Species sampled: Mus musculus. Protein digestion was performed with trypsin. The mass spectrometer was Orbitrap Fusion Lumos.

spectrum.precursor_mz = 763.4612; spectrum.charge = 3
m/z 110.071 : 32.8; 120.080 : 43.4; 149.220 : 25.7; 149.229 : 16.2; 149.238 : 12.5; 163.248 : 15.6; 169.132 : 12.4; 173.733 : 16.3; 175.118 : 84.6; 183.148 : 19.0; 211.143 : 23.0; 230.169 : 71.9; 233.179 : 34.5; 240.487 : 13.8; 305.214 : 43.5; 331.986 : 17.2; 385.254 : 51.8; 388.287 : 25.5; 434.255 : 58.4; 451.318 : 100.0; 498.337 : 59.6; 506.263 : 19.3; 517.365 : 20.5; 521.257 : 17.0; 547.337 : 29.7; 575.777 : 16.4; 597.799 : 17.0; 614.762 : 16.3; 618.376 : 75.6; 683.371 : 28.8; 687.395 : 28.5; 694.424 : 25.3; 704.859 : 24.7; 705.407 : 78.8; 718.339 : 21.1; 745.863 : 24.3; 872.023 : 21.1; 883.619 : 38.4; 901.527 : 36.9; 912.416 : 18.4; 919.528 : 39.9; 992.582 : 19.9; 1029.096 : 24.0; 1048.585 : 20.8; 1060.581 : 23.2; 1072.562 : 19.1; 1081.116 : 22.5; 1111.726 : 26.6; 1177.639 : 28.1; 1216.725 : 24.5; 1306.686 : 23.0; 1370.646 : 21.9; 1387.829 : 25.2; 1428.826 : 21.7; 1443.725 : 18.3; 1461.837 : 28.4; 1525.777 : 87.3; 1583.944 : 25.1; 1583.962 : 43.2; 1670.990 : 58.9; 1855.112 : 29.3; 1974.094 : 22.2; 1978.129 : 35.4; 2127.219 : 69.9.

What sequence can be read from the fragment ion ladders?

For precursor m/z 763.4612 and charge 3+: neutral mass 2287.362 Da.

y-ion series, C-terminus onward, starting at 19.018 (water plus a proton):
y1 451.318: +432.300 = K(+304.21)
y2 883.619: +432.301 = K(+304.21)
y4 1111.726: +228.107 = maybe D + L/I, or E + V, or M + P; order not shown
y6 1387.829: +276.103 = maybe E + F; order not shown
y8 1583.962: +196.133 = maybe P + V; order not shown
y9 1670.990: +87.028 = S
y11 1855.112: +184.122 = maybe A + L/I; order not shown
Step from the last y ion to MH+: 433.26 = E with the terminal +304.21

From the N-terminus, the b series, with one proton (1.007) as its origin:
b1 434.255: +433.248 = E with the terminal +304.21
b2 547.337: +113.082 = L/I
b3 618.376: +71.039 = A
b4 705.407: +87.031 = S
b6 901.527: +196.120 = maybe P + V; order not shown
b8 1177.639: +276.112 = maybe E + F; order not shown
b9 1306.686: +129.047 = E
The last b ion falls 963.67 short of MH+ minus water, which corresponds to a gap of unknown composition

Joining the ladders at b 1306.686 and y 883.619: 99.07 = V

That gives [TMTpro]-ELAS<gap 196.120><gap 276.112>EVK[TMTpro]K[TMTpro]; these steps do not settle the rest. L is written for L/I.

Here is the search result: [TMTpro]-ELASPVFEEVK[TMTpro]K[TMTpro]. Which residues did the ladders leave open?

196.120 = PV (calculated 196.121)
276.112 = FE (calculated 276.111)
Its calculated mass is 2287.361 Da, and the precursor gives 2287.362.

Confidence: 0.99
Fragment assignments: y1 at 451.32 | b4 at 705.41 | b3 at 618.38 | y9 at 1670.99 | b1 at 434.26 | intact tag at 305.21 | F immonium at 120.08 | y8 at 1583.96 | b11 2+ at 919.53 | y2 at 883.62 | b6 at 901.53 | b2 at 547.34 | y11 at 1855.11 | b4-H2O at 687.40 | b8 at 1177.64 | y4 at 1111.73 | y6 2+ at 694.42 | y6 at 1387.83 | b9 at 1306.69